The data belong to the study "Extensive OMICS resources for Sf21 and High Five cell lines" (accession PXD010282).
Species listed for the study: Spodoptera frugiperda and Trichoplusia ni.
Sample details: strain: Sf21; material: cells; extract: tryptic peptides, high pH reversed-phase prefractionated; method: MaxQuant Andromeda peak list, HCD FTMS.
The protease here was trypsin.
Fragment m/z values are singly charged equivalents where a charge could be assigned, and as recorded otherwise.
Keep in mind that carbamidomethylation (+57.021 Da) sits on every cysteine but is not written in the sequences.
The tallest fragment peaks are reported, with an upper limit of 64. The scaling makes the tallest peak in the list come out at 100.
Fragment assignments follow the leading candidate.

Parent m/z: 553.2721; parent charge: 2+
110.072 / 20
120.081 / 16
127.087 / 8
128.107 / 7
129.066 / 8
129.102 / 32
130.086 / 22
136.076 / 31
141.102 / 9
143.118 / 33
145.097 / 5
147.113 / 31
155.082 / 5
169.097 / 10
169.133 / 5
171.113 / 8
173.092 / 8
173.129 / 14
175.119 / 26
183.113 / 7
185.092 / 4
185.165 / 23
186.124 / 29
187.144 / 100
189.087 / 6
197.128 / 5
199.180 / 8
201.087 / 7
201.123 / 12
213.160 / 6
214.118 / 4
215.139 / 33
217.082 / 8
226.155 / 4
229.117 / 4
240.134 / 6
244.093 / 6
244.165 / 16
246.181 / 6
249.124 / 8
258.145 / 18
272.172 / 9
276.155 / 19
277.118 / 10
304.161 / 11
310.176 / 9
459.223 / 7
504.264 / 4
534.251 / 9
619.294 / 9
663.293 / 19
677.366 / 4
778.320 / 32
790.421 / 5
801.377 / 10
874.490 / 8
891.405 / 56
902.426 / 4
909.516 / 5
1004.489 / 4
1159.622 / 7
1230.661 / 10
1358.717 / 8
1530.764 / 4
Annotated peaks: y1 +R = 175.119, y2 +E = 304.161, y4 +TE = 534.251, y5 +E = 663.293, y6 +D = 778.320, y7 +L = 891.405, y8 +L = 1004.489, b2 +TL = 215.139, b2-H2O = 197.128, a2 = 187.144
Top hit: TLLDETEER
Reliability: firm, 99%
Modifications: none
Monoisotopic mass: 1104.5299 Da
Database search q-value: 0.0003
Observed mass: 1104.530 Da
Order taken from the database: T6-E7